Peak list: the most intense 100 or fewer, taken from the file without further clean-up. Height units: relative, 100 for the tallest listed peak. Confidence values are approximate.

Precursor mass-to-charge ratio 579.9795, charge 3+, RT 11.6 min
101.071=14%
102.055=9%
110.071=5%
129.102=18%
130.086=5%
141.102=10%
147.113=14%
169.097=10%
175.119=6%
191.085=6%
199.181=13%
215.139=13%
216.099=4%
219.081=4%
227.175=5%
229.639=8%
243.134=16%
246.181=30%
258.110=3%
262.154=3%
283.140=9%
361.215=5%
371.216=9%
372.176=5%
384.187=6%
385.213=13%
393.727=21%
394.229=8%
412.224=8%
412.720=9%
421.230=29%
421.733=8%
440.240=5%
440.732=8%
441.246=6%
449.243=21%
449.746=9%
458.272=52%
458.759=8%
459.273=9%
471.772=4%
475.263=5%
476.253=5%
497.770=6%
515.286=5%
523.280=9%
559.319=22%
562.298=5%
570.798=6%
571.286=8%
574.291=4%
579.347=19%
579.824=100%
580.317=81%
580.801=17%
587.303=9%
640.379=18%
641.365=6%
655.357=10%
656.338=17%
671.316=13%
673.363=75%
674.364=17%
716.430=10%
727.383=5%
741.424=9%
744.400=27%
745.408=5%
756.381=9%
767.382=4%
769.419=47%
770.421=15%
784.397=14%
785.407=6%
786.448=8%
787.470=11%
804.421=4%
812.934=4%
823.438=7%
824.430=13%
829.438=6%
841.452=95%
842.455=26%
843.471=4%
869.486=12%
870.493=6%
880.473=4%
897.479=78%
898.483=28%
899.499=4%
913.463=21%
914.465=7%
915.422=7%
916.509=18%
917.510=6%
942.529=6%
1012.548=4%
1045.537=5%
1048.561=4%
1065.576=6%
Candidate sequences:
1. ILREQEQPANTPVSR [very strong, 99%]
Modified residues: none; Chemical formula: C73H124N24O25; Theoretical neutral mass: 1736.9169 Da; Precursor mass error: -0.2 ppm; Explained intensity: 58%; Bond coverage: 11 of 14; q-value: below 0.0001; Protein: Uncharacterized protein (Amuc_1945, B2UNP2); Protein positions: 480-494; Measured neutral mass: 1736.917 Da; Order not fixed by the main ion series: R3-Q5
Assigned peaks: y1 = 175.12, y2 = 262.15, y3 = 361.22, y4 = 458.27, y4++ = 229.64, y5 = 559.32, y6 = 673.36, y7 = 744.40, y8 = 841.45, y8++ = 421.23, y13++ = 756.38, b2 = 227.18, b5 = 640.38, b6 = 769.42, b6++ = 385.21, b7 = 897.48, b7++ = 449.24, b8++ = 497.77, b9 = 1065.58, y4-NH3 = 441.25, y6-H2O = 655.36, y6-NH3 = 656.34, y8-H2O = 823.44, y8-NH3 = 824.43, y8-H2O++ = 412.22, y8-NH3++ = 412.72, y9-H2O++ = 476.25, b7-H2O++ = 440.24, b7-NH3++ = 440.73, a2 = 199.18, a6 = 741.42, a7 = 869.49, int PA-CO = 141.10, int PA = 169.10, int NT = 216.10, int EQ = 258.11, int PAN = 283.14, int PANT = 384.19, imm. Q = 101.07, imm. E = 102.06, y8++ 13C = 421.73, b7++ 13C = 449.75, y4 13C = 459.27, y6 13C = 674.36, y7 13C = 745.41, b6 13C = 770.42, y8 13C = 842.46, a7 13C = 870.49, b7 13C = 898.48
Likely also present: LEEAGAKVDVK/2 at m/z 579.82, with y1 = 147.11, b2 = 243.13, y2 = 246.18, b3 = 372.18, y7 = 716.43, y8 = 787.47, b9 = 913.46, y9 = 916.51

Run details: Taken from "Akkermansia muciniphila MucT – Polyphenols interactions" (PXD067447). The biological source of the sample is Akkermansia muciniphila ATCC BAA-835. Experimental condition: strain: MucT (ATCC BAA-835); material: cells; medium: basal medium; treatment: vehicle control; time: 12 h. Digestion was done with trypsin. The instrument in this experiment was Orbitrap Exploris 480; ions were fragmented by HCD.